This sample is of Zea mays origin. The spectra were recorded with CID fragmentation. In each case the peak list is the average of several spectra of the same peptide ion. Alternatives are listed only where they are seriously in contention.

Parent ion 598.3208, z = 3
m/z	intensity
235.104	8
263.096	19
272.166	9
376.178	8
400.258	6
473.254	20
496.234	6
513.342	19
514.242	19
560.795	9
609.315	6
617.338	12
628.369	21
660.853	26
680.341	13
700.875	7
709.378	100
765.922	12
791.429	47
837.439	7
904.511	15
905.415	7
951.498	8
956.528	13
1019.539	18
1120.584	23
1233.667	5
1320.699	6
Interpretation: FDLPSITDIYDLKPR - 99%
Share of listed intensity explained: 86%
Cleavages seen: 12 of 14
Order not fixed by the main ion series: F1-D2, P14-R15
Peaks accounted for: 235.104 -> a2 | 263.096 -> b2 | 272.166 -> y2 | 376.178 -> b3 | 400.258 -> y3 | 473.254 -> y12³⁺ | 513.342 -> y4 | 514.242 -> internal-PSITD | 560.795 -> y9²⁺ | 617.338 -> y10²⁺ | 628.369 -> y5 | 660.853 -> y11²⁺ | 709.378 -> y12²⁺ | 765.922 -> y13²⁺ | 791.429 -> y6 | 904.511 -> y7 | 1019.539 -> y8 | 1120.584 -> y9 | 1233.667 -> y10 | 1320.699 -> y11